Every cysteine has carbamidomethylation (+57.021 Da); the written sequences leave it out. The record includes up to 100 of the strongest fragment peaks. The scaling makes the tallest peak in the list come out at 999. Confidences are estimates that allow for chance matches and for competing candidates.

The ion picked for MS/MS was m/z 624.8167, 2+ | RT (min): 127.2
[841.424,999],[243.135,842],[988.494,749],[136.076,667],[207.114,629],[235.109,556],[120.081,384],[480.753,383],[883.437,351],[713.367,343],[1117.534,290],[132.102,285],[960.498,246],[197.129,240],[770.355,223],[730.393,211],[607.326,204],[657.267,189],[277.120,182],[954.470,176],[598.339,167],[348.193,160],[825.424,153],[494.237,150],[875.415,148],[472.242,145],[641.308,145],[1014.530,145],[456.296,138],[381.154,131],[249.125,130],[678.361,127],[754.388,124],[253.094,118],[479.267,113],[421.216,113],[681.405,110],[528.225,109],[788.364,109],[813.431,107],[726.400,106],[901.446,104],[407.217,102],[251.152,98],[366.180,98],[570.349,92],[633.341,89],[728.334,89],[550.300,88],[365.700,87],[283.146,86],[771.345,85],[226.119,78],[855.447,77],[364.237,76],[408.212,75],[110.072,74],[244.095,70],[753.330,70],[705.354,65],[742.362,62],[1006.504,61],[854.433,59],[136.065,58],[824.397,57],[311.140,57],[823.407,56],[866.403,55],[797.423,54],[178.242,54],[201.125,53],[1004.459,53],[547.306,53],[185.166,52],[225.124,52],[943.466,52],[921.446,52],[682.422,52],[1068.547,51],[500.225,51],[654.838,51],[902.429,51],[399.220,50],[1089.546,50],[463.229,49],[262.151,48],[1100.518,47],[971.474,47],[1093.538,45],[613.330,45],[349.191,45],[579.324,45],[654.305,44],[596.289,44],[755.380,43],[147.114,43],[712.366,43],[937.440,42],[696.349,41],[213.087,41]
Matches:
1. YAILHDQFEL 99%
PTMs: none; Precursor mass error: +0.2 ppm; Bonds covered: 8 of 9; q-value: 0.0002; Organism: Caenorhabditis elegans; Measured neutral mass: 1247.619 Da; Order not fixed by the main ion series: Y1-A2
Identified fragments: 132.102 -> y1 | 408.212 -> y3 | 788.364 -> y6 | 901.446 -> y7 | 1014.530 -> y8 | 235.109 -> b2 | 348.193 -> b3 | 598.339 -> b5 | 713.367 -> b6 | 841.424 -> b7 | 421.216 -> b7++ | 988.494 -> b8 | 1117.534 -> b9 | 243.135 -> y2-H2O | 770.355 -> y6-H2O | 883.437 -> y7-H2O | 1068.547 -> y9-NH3 | 823.407 -> b7-H2O | 824.397 -> b7-NH3 | 971.474 -> b8-NH3 | 1100.518 -> b9-NH3 | 207.114 -> a2 | 813.431 -> a7 | 960.498 -> a8 | 1089.546 -> a9 | 244.095 -> int DQ | 249.125 -> int FE-CO | 251.152 -> int LH | 253.094 -> int HD | 277.120 -> int FE | 364.237 -> int ILH | 366.180 -> int LHD | 381.154 -> int HDQ | 479.267 -> int ILHD | 494.237 -> int LHDQ | 528.225 -> int HDQF | 110.072 -> H immonium | 120.081 -> F immonium | 136.076 -> Y immonium

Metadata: The sample material stems from Caenorhabditis elegans. Peptides were produced with trypsin as the protease. The mass spectrometer used was Orbitrap Fusion Lumos, with HCD as the fragmentation method.